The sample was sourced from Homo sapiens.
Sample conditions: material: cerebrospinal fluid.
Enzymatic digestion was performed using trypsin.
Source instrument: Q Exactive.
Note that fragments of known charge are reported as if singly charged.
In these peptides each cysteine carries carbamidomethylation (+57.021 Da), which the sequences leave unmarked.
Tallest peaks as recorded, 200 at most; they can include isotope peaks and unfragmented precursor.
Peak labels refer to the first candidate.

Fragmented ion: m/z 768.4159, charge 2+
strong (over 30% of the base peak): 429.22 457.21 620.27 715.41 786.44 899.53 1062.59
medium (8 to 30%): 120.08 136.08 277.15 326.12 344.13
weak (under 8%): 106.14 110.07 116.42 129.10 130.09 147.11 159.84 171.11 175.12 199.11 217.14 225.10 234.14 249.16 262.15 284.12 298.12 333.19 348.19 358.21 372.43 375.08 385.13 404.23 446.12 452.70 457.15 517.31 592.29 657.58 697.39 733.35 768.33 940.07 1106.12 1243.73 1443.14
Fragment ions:
175.12: y1 +R
262.15: y2 +S
333.19: y3 +A
404.23: y4 +A
517.31: y5 +L
715.41: y7 +PT
358.21: y7^2+
786.44: y8 +A
899.53: y9 +L
1062.59: y10 +Y
697.39: y7-H2O
344.13: b3-NH3
457.21: b4-NH3
620.27: b5-NH3
733.35: b6-NH3
171.11: PT-CO internal
199.11: PT internal
249.16: IY-CO internal
277.15: IY internal
348.19: YLA internal
136.08: Imm-Y
Candidate sequences: {"QTMIYLAPTLAASR": "almost certain"}
Chemical formula: C68H114N18O20S
Calculated mass: 1534.8177 Da
Precursor error: -0.3 ppm
Matched intensity: 77%